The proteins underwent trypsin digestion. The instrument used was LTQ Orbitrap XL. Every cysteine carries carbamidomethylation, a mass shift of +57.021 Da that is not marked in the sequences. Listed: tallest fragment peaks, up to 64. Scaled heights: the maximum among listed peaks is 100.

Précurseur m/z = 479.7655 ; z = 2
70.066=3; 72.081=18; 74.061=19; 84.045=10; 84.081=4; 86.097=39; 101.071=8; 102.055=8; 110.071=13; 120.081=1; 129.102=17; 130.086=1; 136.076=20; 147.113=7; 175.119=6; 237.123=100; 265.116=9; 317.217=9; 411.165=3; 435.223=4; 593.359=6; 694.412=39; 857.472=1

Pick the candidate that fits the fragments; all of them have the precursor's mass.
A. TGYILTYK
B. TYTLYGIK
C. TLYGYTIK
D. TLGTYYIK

Answer: B
b and y ions matched in the spectrum: 3 for A, 6 for B, 3 for C and 2 for D.

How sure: 99%
Labelled peaks:
ion	m/z
a2	237.12
y6	694.41
immonium L/I	86.10
immonium Y	136.08
a1	74.06
y1-H2O	129.10
y3	317.22
b2	265.12
y1	147.11
y5	593.36
int. TLYG	435.22
immonium K-NH3	84.08
y7	857.47
y1-NH3	130.09